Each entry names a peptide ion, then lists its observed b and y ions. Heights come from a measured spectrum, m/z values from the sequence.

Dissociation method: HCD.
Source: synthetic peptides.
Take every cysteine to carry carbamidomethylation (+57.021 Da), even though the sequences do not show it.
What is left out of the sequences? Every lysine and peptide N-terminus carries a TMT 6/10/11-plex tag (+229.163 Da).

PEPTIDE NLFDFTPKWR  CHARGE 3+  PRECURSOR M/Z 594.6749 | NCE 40
175.119 | 35 "y1"
344.213 | 42 "b1"
361.198 | 7 "y2"
408.258 | 17 "y4 2+"
457.297 | 40 "b2"
458.782 | 5 "y5 2+"
532.316 | 40 "y6 2+"
589.830 | 3 "y7 2+"
604.366 | 16 "b3"
663.364 | 5 "y8 2+"
711.413 | 5 "b8 2+"
719.393 | 100 "b4"
719.906 | 5 "y9 2+"
804.453 | 6 "b9 2+"
815.509 | 24 "y4"
866.461 | 14 "b5"
916.557 | 5 "y5"
967.509 | 8 "b6"
1063.625 | 9 "y6"
1178.652 | 8 "y7"
1325.720 | 7 "y8"
1438.804 | 1 "y9"

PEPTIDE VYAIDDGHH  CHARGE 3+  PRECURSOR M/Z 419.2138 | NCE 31
156.077 | 34 "y1"
175.582 | 1 "y3 2+"
233.096 | 2 "y4 2+"
290.609 | 3 "y5 2+"
293.136 | 3 "y2"
329.239 | 29 "b1"
347.151 | 2 "y6 2+"
350.157 | 10 "y3"
465.184 | 12 "y4"
492.302 | 66 "b2"
563.339 | 100 "b3"
580.211 | 33 "y5"
676.423 | 4 "b4"
693.295 | 3 "y6"
791.450 | 1 "b5"

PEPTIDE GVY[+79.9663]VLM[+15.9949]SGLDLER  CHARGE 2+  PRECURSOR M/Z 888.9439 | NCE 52
175.119 | 100 "y1"
287.192 | 85 "b1"
304.162 | 11 "y2"
386.260 | 73 "b2"
417.246 | 57 "y3"
532.273 | 4 "y4"
629.290 | 40 "b3"
645.357 | 2 "y5"
702.378 | 13 "y6"
728.358 | 25 "b4"
789.410 | 3 "y7"
841.442 | 5 "b5"

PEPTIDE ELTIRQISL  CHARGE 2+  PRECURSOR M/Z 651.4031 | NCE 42
132.102 | 11 "y1"
219.134 | 29 "y2"
332.218 | 6 "y3"
359.213 | 62 "b1"
421.768 | 51 "b5 2+"
472.297 | 45 "b2"
485.798 | 23 "b6 2+"
542.340 | 11 "b7 2+"
573.345 | 100 "b3"
585.856 | 10 "b8 2+"
616.378 | 11 "y5"
686.429 | 36 "b4"
729.462 | 6 "y6"
830.509 | 15 "y7"
842.530 | 10 "b5"
943.594 | 22 "y8"
970.588 | 1 "b6"

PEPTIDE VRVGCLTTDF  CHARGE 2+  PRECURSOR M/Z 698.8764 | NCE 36
166.086 | 23 "y1"
281.113 | 18 "y2"
329.239 | 7 "b1"
382.161 | 3 "y3"
401.234 | 15 "b5 2+"
457.776 | 9 "b6 2+"
485.340 | 7 "b2"
508.300 | 22 "b7 2+"
558.823 | 11 "b8 2+"
616.337 | 100 "b9 2+"
641.430 | 6 "b4"
801.460 | 8 "b5"
914.544 | 10 "b6"
1015.592 | 9 "b7"
1068.514 | 5 "y9"
1116.640 | 3 "b8"
1231.667 | 8 "b9"

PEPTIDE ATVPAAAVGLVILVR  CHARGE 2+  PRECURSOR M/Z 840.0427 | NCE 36
175.119 | 27 "y1"
274.187 | 3 "y2"
301.207 | 37 "b1"
387.271 | 5 "y3"
402.255 | 100 "b2"
500.355 | 3 "y4"
501.323 | 72 "b3"
598.376 | 1 "b4"
599.424 | 2 "y5"
669.413 | 5 "b5"
740.450 | 6 "b6"
769.529 | 6 "y7"
811.488 | 8 "b7"
868.598 | 3 "y8"
910.556 | 4 "b8"
939.635 | 5 "y9"
967.577 | 5 "b9"
1010.672 | 4 "y10"
1080.661 | 3 "b10"
1081.709 | 5 "y11"
1178.762 | 64 "y12"
1277.830 | 5 "y13"
1292.814 | 1 "b12"
1378.878 | 8 "y14"

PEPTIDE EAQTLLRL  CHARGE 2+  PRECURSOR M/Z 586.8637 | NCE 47
132.102 | 4 "y1"
288.203 | 24 "y2"
359.213 | 56 "b1"
401.287 | 17 "y3"
430.250 | 55 "b2"
514.371 | 6 "y4"
521.316 | 4 "b7 2+"
558.308 | 100 "b3"
659.356 | 93 "b4"
743.477 | 4 "y6"
772.440 | 25 "b5"
814.515 | 16 "y7"

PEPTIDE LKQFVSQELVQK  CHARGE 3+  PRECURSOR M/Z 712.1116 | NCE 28
343.254 | 4 "b1"
376.276 | 28 "y1"
414.789 | 7 "b3 2+"
487.298 | 7 "y6 2+"
488.323 | 23 "b4 2+"
504.334 | 58 "y2"
537.857 | 49 "b5 2+"
581.373 | 17 "b6 2+"
603.403 | 42 "y3"
645.403 | 34 "b7 2+"
709.924 | 100 "b8 2+"
716.487 | 22 "y4"
766.466 | 82 "b9 2+"
816.000 | 48 "b10 2+"
845.529 | 14 "y5"
880.030 | 13 "b11 2+"
896.540 | 8 "y11 2+"
973.588 | 7 "y6"
1060.620 | 12 "y7"

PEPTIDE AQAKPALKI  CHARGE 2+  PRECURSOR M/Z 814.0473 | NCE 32
301.207 | 25 "b1"
429.266 | 21 "b2"
489.360 | 24 "y2"
500.303 | 14 "b3"
513.329 | 5 "b6 2+"
564.399 | 8 "y6 2+"
569.871 | 9 "b7 2+"
599.918 | 13 "y7 2+"
602.444 | 10 "y3"
663.947 | 22 "y8 2+"
748.500 | 78 "b8 2+"
770.534 | 100 "y5"
857.561 | 87 "b4"
1025.651 | 9 "b6"
1127.792 | 13 "y6"
1138.735 | 12 "b7"
1198.829 | 13 "y7"
1326.887 | 10 "y8"

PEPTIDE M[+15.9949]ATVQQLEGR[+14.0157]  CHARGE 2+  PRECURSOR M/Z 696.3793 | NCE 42
189.135 | 59 "y1"
246.156 | 100 "y2"
375.199 | 10 "y3"
377.206 | 11 "b1"
448.243 | 6 "b2"
488.283 | 10 "y4"
549.290 | 12 "b3"
616.341 | 11 "y5"
648.359 | 12 "b4"
744.400 | 12 "y6"
776.417 | 9 "b5"
843.468 | 36 "y7"
904.476 | 4 "b6"
944.516 | 18 "y8"
1015.553 | 39 "y9"

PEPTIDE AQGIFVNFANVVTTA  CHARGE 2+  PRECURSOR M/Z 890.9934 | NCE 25
191.103 | 23 "y2"
292.150 | 15 "y3"
391.219 | 15 "y4"
599.371 | 62 "b4"
746.440 | 38 "b5"
845.508 | 100 "b6"
959.551 | 85 "b7"
1106.620 | 46 "b8"
1177.657 | 69 "b9"
1291.700 | 54 "b10"
1390.768 | 69 "b11"
1489.836 | 54 "b12"

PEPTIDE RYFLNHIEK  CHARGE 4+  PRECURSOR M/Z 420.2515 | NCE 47
193.639 | 37 "b1 2+"
275.171 | 21 "b2 2+"
348.705 | 38 "b3 2+"
376.276 | 86 "y1"
378.234 | 2 "y4 2+"
386.271 | 32 "b1"
405.247 | 17 "b4 2+"
462.269 | 46 "b5 2+"
505.318 | 100 "y2"
530.798 | 2 "b6 2+"
549.335 | 8 "b2"
618.402 | 12 "y3"
696.403 | 15 "b3"
809.487 | 11 "b4"
923.530 | 22 "b5"